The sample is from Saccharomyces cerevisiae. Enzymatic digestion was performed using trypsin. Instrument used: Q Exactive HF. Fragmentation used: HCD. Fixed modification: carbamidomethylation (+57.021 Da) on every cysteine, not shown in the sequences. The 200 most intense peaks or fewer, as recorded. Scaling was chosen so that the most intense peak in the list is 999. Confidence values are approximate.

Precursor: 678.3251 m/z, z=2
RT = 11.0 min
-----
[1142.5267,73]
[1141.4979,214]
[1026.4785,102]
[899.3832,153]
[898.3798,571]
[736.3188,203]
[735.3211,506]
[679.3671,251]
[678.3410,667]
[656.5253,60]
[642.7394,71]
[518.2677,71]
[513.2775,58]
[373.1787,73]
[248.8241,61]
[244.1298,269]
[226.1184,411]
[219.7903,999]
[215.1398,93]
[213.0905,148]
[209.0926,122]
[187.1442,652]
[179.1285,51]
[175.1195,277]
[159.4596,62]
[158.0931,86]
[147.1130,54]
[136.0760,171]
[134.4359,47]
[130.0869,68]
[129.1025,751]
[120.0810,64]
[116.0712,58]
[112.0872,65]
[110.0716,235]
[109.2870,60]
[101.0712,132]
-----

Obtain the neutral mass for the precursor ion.
Subtract 1.00728 from the m/z and multiply the result by 2: 1354.636 Da.

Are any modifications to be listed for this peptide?
None to report.

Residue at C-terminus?
R, arginine.

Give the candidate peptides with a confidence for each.
TIDKYGCGAGGTR (prob. 99%)

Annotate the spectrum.
  112.0872 Imm-R-NH3
  136.0760 Imm-Y
  158.0931 y1-NH3
  175.1195 y1
  187.1442 a2
  215.1398 b2
  244.1298 internal DK
  373.1787 y4-NH3
  518.2677 y6
  735.3211 y8
  736.3188 y8 isotope
  898.3798 y9
  899.3832 y9 isotope
  1026.4785 y10
  1141.4979 y11

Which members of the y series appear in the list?
y1, y6, y8, y9, y10 and y11.

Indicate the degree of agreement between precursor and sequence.
With a calculated m/z of 678.3223, the error comes to +4.2 ppm.

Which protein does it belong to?
5-aminolevulinate synthase, mitochondrial (HEM1, P09950), residues 139 to 151.

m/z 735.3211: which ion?
m/z 735.3211 is assigned as y8, that is, the last 8 residues (GCGAGGTR), charge 1+.